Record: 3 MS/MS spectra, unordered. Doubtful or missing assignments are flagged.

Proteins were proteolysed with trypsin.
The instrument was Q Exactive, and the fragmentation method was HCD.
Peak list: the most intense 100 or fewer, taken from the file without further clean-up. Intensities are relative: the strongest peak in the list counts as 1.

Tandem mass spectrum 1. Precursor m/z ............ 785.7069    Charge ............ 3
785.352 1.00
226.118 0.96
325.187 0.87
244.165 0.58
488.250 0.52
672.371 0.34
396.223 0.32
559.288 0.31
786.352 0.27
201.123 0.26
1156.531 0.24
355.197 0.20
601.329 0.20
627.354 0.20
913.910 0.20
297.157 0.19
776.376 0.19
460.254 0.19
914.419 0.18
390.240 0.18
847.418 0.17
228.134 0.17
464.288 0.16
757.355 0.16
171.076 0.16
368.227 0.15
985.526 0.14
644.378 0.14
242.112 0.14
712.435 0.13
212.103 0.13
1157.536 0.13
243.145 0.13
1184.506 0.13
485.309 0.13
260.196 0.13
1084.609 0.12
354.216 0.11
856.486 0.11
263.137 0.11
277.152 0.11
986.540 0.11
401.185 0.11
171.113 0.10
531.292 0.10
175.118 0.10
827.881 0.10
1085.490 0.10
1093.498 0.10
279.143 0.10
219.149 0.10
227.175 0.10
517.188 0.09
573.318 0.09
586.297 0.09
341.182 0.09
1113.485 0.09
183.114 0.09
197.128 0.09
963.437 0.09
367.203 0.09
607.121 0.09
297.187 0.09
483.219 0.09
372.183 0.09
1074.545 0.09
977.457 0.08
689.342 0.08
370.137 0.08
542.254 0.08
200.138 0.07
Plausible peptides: {"GLSTAVGDEGGFAPNLASNEDALK, carrying a sodium ion in place of a proton (+21.982 Da) at an undetermined site": "40%", "something unlisted": "60%"}
Peak labels: 171.113 b2, 260.196 y2, 341.182 b4-H2O, 586.297 y11(2+), 689.342 y6, 776.376 y7, 827.881 y16(2+), 847.418 y8, 913.910 y18(2+), 914.419 y18(2+) 13C, 963.437 y19(2+), 1074.545 y10, 1085.490 a12, 1113.485 b12, 1184.506 b13

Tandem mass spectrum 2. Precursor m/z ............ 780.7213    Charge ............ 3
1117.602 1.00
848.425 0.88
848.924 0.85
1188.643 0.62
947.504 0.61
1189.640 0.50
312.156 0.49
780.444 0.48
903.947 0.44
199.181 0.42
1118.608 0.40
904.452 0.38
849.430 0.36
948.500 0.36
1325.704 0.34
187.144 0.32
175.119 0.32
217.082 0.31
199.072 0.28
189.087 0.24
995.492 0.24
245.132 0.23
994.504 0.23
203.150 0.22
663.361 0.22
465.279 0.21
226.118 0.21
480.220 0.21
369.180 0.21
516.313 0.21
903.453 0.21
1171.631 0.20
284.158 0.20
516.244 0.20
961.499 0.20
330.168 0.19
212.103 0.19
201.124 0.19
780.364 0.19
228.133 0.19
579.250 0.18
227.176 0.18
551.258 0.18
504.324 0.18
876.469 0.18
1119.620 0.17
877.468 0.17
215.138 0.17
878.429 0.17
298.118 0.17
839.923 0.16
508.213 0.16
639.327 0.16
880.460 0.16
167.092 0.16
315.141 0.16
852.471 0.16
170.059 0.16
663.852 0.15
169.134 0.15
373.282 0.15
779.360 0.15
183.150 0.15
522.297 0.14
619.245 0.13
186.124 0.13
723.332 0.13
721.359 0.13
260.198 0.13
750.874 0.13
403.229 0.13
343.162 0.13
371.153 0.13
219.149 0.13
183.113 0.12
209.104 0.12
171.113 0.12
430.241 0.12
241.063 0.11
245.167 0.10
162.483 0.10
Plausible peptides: {"N[+0.9840]TLWQPGTDHAGIATQMLVER with an M+1 precursor": "90%"}
Bonds covered: 12 of 20; Stretches of unproven order: N1-T2, P6-D9, G12-I13, T15-M17, V19-E20
Peak labels: 171.113 int. GI, 175.119 y1, 187.144 int. TL-CO, 189.087 a2, 199.072 b2-H2O, 209.104 int. HA, 215.138 int. TL, 217.082 b2, 226.118 int. QP, 245.132 int. ML, 312.156 b3-H2O, 330.168 b3, 403.229 y3, 508.213 int. PGTDH, 516.244 b4, 516.313 y4, 579.250 int. PGTDHA, 663.361 y12(2+), 839.923 y16-NH3(2+), 848.425 y16(2+), 848.924 y16(2+) 13C, 849.430 y16(2+) 13C2, 876.469 y7, 877.468 y7 13C, 903.453 y17-H2O(2+), 903.947 y17-NH3(2+), 904.452 y17-NH3(2+) 13C, 947.504 y8, 948.500 y8 13C, 1117.602 y10, 1118.608 y10 13C, 1119.620 y10 13C2, 1171.631 y11-NH3, 1188.643 y11, 1189.640 y11 13C, 1325.704 y12

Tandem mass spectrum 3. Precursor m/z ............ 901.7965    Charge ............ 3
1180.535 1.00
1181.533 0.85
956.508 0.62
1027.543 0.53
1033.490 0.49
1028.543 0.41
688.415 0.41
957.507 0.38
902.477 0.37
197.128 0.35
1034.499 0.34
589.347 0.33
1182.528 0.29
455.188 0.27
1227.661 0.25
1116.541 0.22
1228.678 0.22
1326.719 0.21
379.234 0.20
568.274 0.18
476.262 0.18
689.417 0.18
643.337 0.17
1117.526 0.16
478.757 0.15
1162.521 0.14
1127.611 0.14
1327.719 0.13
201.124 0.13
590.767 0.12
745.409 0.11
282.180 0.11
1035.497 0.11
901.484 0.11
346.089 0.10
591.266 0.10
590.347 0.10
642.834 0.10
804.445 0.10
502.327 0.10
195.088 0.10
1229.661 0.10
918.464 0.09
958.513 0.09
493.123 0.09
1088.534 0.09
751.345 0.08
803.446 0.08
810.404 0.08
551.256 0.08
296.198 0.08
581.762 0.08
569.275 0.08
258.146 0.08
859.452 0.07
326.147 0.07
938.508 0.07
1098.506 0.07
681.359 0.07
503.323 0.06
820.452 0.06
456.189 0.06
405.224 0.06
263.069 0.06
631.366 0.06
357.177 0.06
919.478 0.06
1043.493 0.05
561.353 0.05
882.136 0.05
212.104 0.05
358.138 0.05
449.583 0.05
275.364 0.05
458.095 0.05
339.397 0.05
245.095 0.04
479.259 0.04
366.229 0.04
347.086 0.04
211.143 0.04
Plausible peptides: {"HGPLALVDDDM[+15.9949]PVVTVAPNNELLEK with an M+1 precursor": "99%"}
Bonds covered: 17 of 24; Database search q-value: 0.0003; Stretches of unproven order: H1-G2, P3-L4, P12-V13, T15-V16, L22-K25
Peak labels: 195.088 b2, 197.128 int. PV, 201.124 int. VT, 211.143 int. PL, 212.104 int. PN, 245.095 int. M[+15.9949]P, 258.146 y2-H2O, 263.069 int. DM[+15.9949], 282.180 int. PLA, 296.198 int. PVV, 326.147 int. PNN, 346.089 int. DDD, 357.177 int. NEL, 358.138 int. NNE, 405.224 b4, 455.188 int. PNNE, 456.189 int. PNNE 13C, 476.262 b5, 478.757 y8(2+), 479.259 y8(2+) 13C, 493.123 int. DDDM[+15.9949], 502.327 y4, 561.353 a6, 568.274 int. PNNEL, 569.275 int. PNNEL 13C, 581.762 b11-H2O(2+), 589.347 b6, 590.347 b6 13C, 590.767 b11(2+), 591.266 b11(2+) 13C, 631.366 y5, 681.359 int. PNNELL, 688.415 b7, 689.417 b7 13C, 745.409 y6, 803.446 b8, 804.445 b8 13C, 859.452 y7, 918.464 b9, 956.508 y8, 957.507 y8 13C, 958.513 y8 13C2, 1027.543 y9, 1028.543 y9 13C, 1033.490 b10, 1034.499 b10 13C, 1035.497 b10 13C2, 1162.521 b11-H2O, 1180.535 b11, 1181.533 b11 13C, 1182.528 b11 13C2, 1227.661 y11, 1326.719 y12, 1327.719 y12 13C